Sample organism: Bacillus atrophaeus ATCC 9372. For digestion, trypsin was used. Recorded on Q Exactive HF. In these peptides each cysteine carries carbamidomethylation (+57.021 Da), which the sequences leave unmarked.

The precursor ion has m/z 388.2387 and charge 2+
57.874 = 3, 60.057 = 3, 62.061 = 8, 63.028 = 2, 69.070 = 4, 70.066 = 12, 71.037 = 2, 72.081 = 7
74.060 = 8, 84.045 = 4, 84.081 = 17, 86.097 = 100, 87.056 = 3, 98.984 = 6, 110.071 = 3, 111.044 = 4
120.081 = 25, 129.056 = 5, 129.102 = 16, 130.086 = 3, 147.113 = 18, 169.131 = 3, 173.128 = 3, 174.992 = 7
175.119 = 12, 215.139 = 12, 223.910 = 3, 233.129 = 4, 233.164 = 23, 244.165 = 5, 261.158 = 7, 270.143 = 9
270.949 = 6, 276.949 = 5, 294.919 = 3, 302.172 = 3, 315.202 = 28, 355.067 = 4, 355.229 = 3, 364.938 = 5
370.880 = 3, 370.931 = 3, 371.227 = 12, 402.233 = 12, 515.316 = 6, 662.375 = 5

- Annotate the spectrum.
  70.066 = immonium P, 84.081 = immonium K-NH3, 86.097 = immonium L/I, 120.081 = immonium F, 129.102 = y1-H2O+, 130.086 = y1-NH3+, 147.113 = y1+, 233.164 = a2+, 261.158 = b2+, 315.202 = y3+, 402.233 = y4+, 515.316 = y5+, 662.375 = y6+

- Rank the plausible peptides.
    IFISPAK 0.99

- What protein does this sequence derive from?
  Glycerol dehydrogenase (gldA, A0ABM5LTC0), residues 39 to 45.

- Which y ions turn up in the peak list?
  y1, y3, y4, y5 and y6.